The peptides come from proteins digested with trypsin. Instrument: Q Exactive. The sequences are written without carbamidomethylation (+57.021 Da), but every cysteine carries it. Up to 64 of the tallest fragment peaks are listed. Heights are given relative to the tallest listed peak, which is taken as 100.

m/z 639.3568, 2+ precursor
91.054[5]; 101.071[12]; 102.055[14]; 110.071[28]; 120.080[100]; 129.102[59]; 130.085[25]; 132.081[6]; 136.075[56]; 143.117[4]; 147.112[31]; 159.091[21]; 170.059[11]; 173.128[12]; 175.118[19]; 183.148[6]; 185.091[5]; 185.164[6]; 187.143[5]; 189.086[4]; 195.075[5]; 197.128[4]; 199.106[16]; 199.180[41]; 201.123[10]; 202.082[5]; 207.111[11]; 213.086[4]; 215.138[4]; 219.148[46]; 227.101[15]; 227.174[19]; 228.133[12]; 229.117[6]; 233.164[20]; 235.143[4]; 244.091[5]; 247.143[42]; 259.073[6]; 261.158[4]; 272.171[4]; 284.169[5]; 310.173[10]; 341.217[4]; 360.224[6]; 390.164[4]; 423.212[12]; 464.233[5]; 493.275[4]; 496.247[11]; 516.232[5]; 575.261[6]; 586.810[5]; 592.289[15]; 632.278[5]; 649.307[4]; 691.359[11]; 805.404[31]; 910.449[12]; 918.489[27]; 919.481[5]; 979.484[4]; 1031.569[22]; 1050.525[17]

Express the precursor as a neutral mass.
The expression (m/z − 1.00728) × 2 evaluates to 1276.699 Da.

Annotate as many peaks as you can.
120.080,immonium F
129.102,y1-H2O
219.148,a2
247.143,b2
147.112,y1
805.404,y7
918.489,y8
130.085,y1-NH3
1031.569,y9
592.289,y5
102.055,immonium E
101.071,immonium Q
691.359,y6
360.224,b3
575.261,y5-NH3
464.233,y4
341.217,int(LLN)

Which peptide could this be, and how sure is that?
VFLLNVQESTK
Match confidence: 0.99